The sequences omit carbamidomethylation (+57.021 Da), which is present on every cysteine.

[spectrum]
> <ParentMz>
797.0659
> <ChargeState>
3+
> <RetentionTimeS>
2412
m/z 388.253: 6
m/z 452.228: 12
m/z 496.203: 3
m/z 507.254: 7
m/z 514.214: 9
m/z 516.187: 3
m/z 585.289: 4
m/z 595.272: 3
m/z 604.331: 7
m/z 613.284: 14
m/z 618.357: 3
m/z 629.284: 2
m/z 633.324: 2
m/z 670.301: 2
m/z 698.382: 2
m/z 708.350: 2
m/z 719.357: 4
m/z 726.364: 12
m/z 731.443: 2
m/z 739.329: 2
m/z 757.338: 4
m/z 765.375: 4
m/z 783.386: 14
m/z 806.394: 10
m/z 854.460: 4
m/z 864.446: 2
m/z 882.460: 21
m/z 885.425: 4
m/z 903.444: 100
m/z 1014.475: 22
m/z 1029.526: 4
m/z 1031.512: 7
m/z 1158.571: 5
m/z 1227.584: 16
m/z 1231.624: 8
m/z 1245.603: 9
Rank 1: PETGEVIGVFESLQPSDTDLGAK (prob. 99%)
Modifications: none
Chemical formula: C104H165N25O39
Monoisotopic mass: 2388.1697 Da
Bonds covered: 14 of 22
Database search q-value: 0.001
Observed mass: 2388.176 Da
Peak identities:
y(4): 388.25
y(6): 604.33
y(7): 719.36
y(8): 806.39
y(9): 903.44
y(9)^2+: 452.23
y(10): 1031.51
y(12): 1231.62
b(5): 514.21
b(6): 613.28
b(7): 726.36
b(8): 783.39
b(9): 882.46
b(10): 1029.53
b(11): 1158.57
b(12): 1245.60
y(9)-H2O: 885.43
y(10)-NH3: 1014.48
y(10)-H2O^2+: 507.25
b(5)-H2O: 496.20
b(6)-H2O: 595.27
b(7)-H2O: 708.35
b(8)-H2O: 765.38
b(9)-H2O: 864.45
b(12)-H2O: 1227.58
a(6): 585.29
a(9): 854.46
internal PSDTDL: 629.28

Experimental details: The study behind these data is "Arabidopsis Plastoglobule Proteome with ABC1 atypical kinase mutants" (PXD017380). Source species: Arabidopsis thaliana. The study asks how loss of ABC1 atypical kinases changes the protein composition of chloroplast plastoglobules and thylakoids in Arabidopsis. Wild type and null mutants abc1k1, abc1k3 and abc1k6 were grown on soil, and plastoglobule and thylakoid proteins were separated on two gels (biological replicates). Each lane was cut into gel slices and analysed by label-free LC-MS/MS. Sample conditions: strain: Col-0; time: 2.5 weeks growth; medium: soil, 16 hour photoperiod. For digestion, trypsin was used. The mass spectrometer was Q Exactive.